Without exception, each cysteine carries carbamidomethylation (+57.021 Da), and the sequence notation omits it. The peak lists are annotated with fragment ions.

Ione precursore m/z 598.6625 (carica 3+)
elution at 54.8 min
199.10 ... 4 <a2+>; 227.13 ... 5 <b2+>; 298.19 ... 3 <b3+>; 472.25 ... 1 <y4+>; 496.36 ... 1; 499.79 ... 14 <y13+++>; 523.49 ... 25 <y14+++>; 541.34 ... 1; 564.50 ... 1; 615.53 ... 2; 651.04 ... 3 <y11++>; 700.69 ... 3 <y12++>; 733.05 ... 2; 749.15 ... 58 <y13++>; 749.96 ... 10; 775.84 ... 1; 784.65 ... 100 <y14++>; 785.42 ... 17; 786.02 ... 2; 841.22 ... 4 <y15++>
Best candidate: LIAPVAEEETRIPNNK
Confidence: 90%
Competing matches: none
Explained intensity: 85%
Cleavages seen: 6 of 15
Order taken from the database: A6-I12, P13-K16

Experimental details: The digestion used trypsin. Which instrument and fragmentation? LTQ Orbitrap Velos and CID. Fragment m/z values are accurate only to about 0.5.